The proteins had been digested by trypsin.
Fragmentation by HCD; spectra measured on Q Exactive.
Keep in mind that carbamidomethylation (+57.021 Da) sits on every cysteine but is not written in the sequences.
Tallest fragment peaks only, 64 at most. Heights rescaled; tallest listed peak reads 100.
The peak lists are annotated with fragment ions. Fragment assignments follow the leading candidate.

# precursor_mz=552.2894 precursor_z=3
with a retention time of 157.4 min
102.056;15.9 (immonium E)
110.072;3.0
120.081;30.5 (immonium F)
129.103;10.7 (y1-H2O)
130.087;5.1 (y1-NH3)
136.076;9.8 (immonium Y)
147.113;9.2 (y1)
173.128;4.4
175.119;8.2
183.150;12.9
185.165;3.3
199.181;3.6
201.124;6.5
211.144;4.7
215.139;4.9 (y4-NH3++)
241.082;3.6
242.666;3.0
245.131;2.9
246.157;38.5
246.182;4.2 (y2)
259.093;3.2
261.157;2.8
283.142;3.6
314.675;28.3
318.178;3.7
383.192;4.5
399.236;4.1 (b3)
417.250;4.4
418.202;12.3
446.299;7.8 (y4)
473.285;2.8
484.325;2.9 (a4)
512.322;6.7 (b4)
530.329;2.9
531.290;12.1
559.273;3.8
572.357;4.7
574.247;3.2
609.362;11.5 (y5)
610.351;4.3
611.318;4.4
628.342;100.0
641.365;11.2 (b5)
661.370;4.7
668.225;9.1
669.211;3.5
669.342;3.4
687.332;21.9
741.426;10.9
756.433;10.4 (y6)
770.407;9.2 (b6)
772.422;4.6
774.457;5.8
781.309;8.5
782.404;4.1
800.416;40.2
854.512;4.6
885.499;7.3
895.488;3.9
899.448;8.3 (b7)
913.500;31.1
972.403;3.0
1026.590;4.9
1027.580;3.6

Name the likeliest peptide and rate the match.
LRELEEEFYSLVK
Match probability: 0.90
Other possibilities: -

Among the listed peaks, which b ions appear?
b3, b4, b5, b6 and b7.

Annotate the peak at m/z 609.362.
m/z 609.362: y5, the last 5 residues (YSLVK), charge 1+.